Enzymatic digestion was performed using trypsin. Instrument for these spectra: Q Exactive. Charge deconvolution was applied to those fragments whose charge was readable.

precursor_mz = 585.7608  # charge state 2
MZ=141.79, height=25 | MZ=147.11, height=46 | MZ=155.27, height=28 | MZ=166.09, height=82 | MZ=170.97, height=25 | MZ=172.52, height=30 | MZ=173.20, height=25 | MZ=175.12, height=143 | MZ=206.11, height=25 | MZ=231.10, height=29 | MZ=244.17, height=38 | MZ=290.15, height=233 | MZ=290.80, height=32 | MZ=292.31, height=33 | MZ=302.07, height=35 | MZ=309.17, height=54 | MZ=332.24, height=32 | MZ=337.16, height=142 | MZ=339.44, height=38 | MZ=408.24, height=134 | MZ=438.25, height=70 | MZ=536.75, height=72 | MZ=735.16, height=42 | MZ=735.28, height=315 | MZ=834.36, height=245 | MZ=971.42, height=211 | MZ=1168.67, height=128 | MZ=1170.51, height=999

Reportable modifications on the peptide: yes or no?
No, nothing to report.

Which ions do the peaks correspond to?
y1 +R at 175.12, y2 +D at 290.15, y6 at 735.28, y7 +V at 834.36, y8 +H at 971.42, b4 at 337.16, a4 at 309.17, parent at 1170.51

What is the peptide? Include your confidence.
AGAHVNSEDDR
Chance of being right: 99%

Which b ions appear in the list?
b4.

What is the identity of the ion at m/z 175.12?
m/z 175.12, ion y1, the last residue (R), charge 1+.

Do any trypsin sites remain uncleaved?
No.

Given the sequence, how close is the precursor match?
Compared with the calculated m/z (585.7603), the error amounts to +0.8 ppm.